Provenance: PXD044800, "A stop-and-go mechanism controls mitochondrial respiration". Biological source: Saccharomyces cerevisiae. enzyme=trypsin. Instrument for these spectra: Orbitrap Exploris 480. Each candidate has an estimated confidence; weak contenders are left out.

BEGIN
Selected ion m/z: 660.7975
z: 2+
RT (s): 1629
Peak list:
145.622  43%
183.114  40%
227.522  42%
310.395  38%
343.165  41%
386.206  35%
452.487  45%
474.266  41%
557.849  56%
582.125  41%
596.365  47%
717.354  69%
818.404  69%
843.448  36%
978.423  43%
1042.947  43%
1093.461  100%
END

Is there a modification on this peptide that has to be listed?
Yes. To report: carbamidomethylation on C4.

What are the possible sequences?
  LNDC(cam)TNEAQQK, 0.99

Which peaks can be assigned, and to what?
  343.165 b3
  386.206 y3-NH3
  474.266 y4
  717.354 y6
  818.404 y7
  978.423 y8
  1093.461 y9

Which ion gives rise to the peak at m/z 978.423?
mz=978.423; ion=y8; description=the last 8 residues (CTNEAQQK), charge 1+

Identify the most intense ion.
For m/z 1093.461, the assignment is y9: the last 9 residues (DCTNEAQQK), charge 1+.

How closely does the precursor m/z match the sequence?
The theoretical m/z is 660.7961, which gives an error of +2.2 ppm.